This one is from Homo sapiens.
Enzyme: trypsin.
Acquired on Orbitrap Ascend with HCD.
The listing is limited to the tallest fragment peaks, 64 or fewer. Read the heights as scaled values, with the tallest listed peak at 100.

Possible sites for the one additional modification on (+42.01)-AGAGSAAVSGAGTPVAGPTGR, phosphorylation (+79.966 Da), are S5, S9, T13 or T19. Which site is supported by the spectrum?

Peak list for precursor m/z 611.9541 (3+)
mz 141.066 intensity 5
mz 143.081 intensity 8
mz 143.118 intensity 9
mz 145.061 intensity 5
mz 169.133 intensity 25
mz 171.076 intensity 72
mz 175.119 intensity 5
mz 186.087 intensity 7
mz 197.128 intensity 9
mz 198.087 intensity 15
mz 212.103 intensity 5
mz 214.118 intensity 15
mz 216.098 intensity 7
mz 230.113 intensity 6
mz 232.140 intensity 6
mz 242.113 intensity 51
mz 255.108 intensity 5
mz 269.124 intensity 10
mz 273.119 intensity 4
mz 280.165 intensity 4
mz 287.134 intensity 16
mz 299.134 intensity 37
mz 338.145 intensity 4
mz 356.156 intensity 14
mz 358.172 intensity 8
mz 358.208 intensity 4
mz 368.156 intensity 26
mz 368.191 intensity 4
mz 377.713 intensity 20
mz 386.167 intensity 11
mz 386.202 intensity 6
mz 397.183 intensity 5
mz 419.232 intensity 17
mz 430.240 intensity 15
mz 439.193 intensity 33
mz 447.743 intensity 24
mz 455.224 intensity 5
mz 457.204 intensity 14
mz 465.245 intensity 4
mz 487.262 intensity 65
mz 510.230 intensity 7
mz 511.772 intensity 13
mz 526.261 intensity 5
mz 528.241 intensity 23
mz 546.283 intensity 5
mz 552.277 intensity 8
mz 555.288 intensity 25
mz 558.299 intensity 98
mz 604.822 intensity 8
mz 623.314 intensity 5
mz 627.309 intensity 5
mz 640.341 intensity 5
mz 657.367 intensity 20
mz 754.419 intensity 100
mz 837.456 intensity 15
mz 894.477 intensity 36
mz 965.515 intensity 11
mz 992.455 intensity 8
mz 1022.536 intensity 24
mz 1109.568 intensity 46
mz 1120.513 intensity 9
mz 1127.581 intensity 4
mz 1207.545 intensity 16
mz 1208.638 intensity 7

Site assignment: T13 ((+42.01)-AGAGSAAVSGAGT(+79.97)PVAGPTGR). Supporting ion data: y10 at 992.455 and y12 at 1120.513. Fit: T13, not S9. y5 at 487.262, y6 at 558.299 and y8 at 754.419 can be matched with the modification on T13, but not with it on T19. Checked against b6 at 457.204, b7 at 528.241 and y13 at 1207.545: T13 fits, no fit for S5.

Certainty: very high
Annotated peaks: 175.12 (y1); 232.14 (y2); 430.24 (y4); 487.26 (y5); 558.30 (y6); 657.37 (y7); 754.42 (y8); 377.71 (y8 2+); 992.46 (y10); 1120.51 (y12); 1207.55 (y13); 171.08 (b2); 242.11 (b3); 299.13 (b4); 386.17 (b5); 457.20 (b6); 528.24 (b7); 627.31 (b8); 640.34 (y7-NH3); 837.46 (y9-H3PO4); 419.23 (y9-H3PO4 2+); 894.48 (y10-H3PO4); 447.74 (y10-H3PO4 2+); 965.52 (y11-H3PO4); 1022.54 (y12-H3PO4); 511.77 (y12-H3PO4 2+); 1109.57 (y13-H3PO4); 555.29 (y13-H3PO4 2+); 1208.64 (y14-H3PO4); 604.82 (y14-H3PO4 2+); 368.16 (b5-H2O); 439.19 (b6-H2O); 510.23 (b7-H2O); 143.08 (a2); 214.12 (a3); 358.17 (a5); 145.06 (internal GS); 169.13 (internal PV-CO); 186.09 (internal GAG); 197.13 (internal PV); 198.09 (internal AGS-H2O); 212.10 (internal SAA-H2O); 216.10 (internal AGS); 230.11 (internal SAA); 273.12 (internal GAGS); 287.13 (internal AGSA)